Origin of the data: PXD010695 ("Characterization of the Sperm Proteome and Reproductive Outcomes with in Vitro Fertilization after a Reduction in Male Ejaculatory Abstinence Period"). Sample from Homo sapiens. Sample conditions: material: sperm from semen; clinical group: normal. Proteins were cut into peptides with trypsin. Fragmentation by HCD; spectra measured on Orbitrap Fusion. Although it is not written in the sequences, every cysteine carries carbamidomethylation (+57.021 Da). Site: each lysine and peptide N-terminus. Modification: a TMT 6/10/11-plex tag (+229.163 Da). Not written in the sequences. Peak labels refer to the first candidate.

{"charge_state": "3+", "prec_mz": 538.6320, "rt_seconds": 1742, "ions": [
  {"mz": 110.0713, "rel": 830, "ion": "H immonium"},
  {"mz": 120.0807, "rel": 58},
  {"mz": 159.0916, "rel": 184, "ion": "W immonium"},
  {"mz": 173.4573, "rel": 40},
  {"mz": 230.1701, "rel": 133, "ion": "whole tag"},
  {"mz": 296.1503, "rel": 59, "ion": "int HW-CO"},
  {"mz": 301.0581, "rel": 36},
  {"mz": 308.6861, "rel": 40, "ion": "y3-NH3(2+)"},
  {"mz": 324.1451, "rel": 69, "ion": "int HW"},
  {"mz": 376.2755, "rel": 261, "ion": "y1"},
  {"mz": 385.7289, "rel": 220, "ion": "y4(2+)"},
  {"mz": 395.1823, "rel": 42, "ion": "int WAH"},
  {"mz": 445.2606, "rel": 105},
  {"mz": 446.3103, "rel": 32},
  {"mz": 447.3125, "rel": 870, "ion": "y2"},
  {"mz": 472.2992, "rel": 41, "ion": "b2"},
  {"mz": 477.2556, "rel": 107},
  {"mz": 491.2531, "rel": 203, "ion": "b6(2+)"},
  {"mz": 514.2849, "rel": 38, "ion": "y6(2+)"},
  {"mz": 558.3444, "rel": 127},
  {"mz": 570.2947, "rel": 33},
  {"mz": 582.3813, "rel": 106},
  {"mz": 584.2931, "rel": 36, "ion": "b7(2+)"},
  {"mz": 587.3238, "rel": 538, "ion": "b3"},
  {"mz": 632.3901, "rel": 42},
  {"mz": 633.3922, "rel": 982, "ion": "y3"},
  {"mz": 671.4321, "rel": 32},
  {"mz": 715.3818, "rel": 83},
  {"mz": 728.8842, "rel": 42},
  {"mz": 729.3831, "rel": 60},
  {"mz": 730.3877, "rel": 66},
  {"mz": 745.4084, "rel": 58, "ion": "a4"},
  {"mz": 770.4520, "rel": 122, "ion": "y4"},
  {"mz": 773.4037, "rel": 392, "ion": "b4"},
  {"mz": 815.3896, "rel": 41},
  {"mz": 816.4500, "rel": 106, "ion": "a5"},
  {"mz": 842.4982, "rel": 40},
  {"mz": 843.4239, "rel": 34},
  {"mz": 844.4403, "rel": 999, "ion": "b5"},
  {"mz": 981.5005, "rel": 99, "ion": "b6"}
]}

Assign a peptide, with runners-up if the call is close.
#1 LEDWAHWAK (0.99)

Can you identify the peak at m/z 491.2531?
For m/z 491.2531, the assignment is b6(2+): the first 6 residues (LEDWAH), charge 2+.

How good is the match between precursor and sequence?
The calculated m/z is 538.6329, so the error is -1.6 ppm.

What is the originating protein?
Golgi-associated RAB2 interactor protein 5B (GARIN5B, Q8N5Q1), residues 642 to 650.